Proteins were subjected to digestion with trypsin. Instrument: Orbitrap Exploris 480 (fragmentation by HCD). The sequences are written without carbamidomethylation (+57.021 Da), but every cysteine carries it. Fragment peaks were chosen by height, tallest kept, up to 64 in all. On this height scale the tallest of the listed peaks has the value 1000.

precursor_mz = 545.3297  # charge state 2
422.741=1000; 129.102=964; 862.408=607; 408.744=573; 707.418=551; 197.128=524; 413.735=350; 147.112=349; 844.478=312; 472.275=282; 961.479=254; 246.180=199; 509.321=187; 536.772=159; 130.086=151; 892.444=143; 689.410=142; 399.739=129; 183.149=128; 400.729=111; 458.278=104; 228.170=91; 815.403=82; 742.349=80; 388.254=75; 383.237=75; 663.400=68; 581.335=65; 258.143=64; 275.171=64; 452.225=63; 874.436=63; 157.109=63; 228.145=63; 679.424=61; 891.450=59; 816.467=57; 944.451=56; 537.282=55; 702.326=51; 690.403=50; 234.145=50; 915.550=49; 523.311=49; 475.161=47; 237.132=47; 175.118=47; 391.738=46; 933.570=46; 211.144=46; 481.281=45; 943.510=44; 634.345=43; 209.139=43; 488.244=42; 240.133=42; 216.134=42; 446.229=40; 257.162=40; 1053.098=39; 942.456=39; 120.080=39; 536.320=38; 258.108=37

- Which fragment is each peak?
  y1+ at 147.112, y2+ at 246.180, y3+ at 383.237, y5+ at 581.335, b2+ at 228.145, b5+ at 509.321, b7+ at 707.418, b8+ at 844.478, b8++ at 422.741, b9++ at 472.275, y1-H2O+ at 129.102, y1-NH3+ at 130.086, y2-H2O+ at 228.170, y9-H2O+ at 915.550, y9-H2O++ at 458.278, b7-H2O+ at 689.410, b7-NH3+ at 690.403, b8-H2O++ at 413.735, a7+ at 679.424, precursor-H2O++ at 536.320, internal PL-CO at 183.149, internal HV-CO at 209.139, internal PL at 211.144, internal HV at 237.132

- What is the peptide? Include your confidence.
  RAPLAPTHVK (prob. 99%)

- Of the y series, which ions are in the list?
  y1, y2, y3 and y5.

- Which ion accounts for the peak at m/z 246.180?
  The identity of the m/z 246.180 peak is y2+: the last 2 residues (VK), charge 1+.